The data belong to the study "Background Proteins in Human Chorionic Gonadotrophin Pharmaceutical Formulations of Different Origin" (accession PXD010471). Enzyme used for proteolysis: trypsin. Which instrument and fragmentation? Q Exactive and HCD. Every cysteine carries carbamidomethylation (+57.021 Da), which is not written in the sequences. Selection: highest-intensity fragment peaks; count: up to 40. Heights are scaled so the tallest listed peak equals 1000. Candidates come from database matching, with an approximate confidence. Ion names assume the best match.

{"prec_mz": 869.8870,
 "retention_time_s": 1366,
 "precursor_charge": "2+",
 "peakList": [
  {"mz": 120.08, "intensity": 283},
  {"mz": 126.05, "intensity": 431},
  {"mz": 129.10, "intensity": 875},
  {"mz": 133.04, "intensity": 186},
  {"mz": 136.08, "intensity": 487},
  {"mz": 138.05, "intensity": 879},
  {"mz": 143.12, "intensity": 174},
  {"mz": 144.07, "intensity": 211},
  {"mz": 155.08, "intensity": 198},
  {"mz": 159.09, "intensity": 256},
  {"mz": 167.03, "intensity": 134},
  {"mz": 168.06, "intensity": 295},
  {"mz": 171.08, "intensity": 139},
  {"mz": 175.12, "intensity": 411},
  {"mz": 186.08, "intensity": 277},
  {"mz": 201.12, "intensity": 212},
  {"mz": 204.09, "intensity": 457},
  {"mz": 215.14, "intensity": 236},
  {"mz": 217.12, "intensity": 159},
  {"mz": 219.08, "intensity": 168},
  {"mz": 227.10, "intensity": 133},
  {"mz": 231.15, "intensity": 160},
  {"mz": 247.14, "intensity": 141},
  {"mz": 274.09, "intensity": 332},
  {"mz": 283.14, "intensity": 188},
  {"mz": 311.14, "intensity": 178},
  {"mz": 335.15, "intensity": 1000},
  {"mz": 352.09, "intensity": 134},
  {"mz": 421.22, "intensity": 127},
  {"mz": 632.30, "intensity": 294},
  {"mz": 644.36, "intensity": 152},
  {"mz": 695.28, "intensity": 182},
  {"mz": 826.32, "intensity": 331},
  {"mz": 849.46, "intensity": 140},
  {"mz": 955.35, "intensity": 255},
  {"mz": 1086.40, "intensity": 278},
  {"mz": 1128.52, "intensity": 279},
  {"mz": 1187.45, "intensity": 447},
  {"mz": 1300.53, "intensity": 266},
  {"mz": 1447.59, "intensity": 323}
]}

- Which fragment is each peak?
  - F immonium, 120.08
- C(cam) immonium, 133.04
- Y immonium, 136.08
- y1, 175.12
- y2, 335.15
- b3-H2O, 421.22
- y6, 695.28
- y7, 826.32
- y8, 955.35
- y9, 1086.40
- y10, 1187.45
- y11, 1300.53
- y12, 1447.59

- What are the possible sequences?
  KYFLTMEMGSTDCR
P(correct): 0.99

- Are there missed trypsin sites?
  Cleavage did not occur after K1; the total is 1.

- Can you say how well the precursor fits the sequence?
  By calculation the m/z is 869.8835, which means an error of +4.0 ppm.

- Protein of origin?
  Cystatin-M (CST6, Q15828), residues 86 to 99.

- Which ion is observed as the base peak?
  The identity of the m/z 335.15 peak is y2: the last 2 residues (CR), charge 1+.